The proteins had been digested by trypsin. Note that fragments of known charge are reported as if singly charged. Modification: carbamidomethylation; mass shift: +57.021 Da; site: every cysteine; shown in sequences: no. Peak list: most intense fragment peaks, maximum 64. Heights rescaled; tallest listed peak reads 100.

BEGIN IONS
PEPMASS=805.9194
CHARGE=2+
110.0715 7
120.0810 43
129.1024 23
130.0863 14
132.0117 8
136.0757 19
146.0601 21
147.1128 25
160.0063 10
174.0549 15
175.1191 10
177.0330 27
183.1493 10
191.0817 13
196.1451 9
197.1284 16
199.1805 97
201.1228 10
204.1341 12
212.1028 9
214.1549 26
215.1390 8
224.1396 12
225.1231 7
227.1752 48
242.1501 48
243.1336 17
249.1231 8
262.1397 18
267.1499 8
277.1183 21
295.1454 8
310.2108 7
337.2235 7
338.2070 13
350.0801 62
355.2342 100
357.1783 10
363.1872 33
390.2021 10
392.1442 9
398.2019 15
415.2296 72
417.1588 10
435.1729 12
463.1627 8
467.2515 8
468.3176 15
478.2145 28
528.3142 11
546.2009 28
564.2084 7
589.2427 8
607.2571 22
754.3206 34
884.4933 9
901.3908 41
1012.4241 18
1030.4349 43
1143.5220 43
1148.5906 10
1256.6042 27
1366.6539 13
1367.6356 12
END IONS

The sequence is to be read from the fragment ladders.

Precursor (2+) at m/z 805.9194: neutral mass 1609.824 Da.

y ladder as read from the C-terminus, with water plus a proton (19.018) as the base:
y1 147.1128: +128.0950 = K
y2 262.1397: +115.0269 = D
y3 363.1872: +101.0475 = T
y4 478.2145: +115.0273 = D
y5 607.2571: +129.0426 = E
y6 754.3206: +147.0635 = F
y7 901.3908: +147.0702 = F
y8 1030.4349: +129.0441 = E
y9 1143.5220: +113.0871 = L/I
y10 1256.6042: +113.0822 = L/I
Interval from the last y ion to the full peptide (MH+): 354.23 = an unresolved gap

b ladder, starting at 1.007 for a proton, read from the N-terminus:
b2 227.1752: +226.1679 = possibly L/I + L/I
b3 355.2342: +128.0590 = Q
b4 468.3176: +113.0834 = L/I

These singly charged ions give only part of the sequence: <gap 226.1679>QLLEFFEDTDK. L = Leu or Ile.

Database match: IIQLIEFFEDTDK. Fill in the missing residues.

II weighs 226.168, for the gap of 226.1679.
Total: 1609.824 Da calculated, 1609.824 Da from the precursor.

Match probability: 99%
Peaks accounted for: F immonium (120.0810), y1-H2O (129.1024), y1-NH3 (130.0863), y1 (147.1128), a2 (199.1805), int. IQ-CO (214.1549), int. IE-CO (215.1390), int. IE-H2O (225.1231), b2 (227.1752), int. IQ (242.1501), int. IE (243.1336), int. EF-CO (249.1231), y2 (262.1397), int. FF-CO (267.1499), int. EF (277.1183), int. FF (295.1454), b3-H2O (337.2235), b3-NH3 (338.2070), b3 (355.2342), y3 (363.1872), int. IEF (390.2021), int. FED (392.1442), b4 (468.3176), y4 (478.2145), y5-H2O (589.2427), y5 (607.2571), y6 (754.3206), y7 (901.3908), y8-H2O (1012.4241), y8 (1030.4349), y9 (1143.5220), y10 (1256.6042), y11-H2O (1366.6539), y11-NH3 (1367.6356)